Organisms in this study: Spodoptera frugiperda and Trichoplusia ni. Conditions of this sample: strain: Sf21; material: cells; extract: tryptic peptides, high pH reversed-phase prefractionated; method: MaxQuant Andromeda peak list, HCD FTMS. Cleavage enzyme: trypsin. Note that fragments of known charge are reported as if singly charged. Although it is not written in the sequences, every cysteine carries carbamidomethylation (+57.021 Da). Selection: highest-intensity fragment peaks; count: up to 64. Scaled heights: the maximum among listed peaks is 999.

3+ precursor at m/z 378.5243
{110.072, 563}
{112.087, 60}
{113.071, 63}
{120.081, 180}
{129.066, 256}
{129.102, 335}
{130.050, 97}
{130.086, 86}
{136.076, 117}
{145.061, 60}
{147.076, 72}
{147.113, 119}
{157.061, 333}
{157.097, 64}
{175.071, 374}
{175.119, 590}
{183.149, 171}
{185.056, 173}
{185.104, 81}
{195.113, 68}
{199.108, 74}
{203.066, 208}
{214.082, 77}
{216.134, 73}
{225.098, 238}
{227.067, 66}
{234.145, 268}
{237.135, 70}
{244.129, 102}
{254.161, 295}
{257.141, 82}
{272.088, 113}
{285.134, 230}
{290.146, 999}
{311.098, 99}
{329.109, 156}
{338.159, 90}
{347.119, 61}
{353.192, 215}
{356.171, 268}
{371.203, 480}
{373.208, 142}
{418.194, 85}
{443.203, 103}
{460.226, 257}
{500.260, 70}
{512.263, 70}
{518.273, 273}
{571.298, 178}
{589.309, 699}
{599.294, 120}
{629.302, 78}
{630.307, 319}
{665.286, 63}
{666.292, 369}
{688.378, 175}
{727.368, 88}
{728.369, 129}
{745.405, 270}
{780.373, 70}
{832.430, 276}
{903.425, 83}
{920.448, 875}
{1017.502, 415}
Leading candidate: VN[+0.9840]SSGVAFHSK
Conf.: 95%
Calculated mass: 1132.5513 Da
Cleavages seen: 8 of 10
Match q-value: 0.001
Stretches of unproven order: V1-S3
Matched peaks: 147.113 (y1) | 234.145 (y2) | 371.203 (y3) | 518.273 (y4) | 589.309 (y5) | 688.378 (y6) | 745.405 (y7) | 832.430 (y8) | 129.102 (y1-H2O) | 130.086 (y1-NH3) | 216.134 (y2-H2O) | 353.192 (y3-H2O) | 500.260 (y4-H2O) | 571.298 (y5-H2O) | 728.369 (y7-NH3) | 244.129 (int. SGV) | 347.119 (int. N[+0.9840]SSG) | 356.171 (int. AFH) | 443.203 (int. AFHS) | 110.072 (immonium H) | 120.081 (immonium F)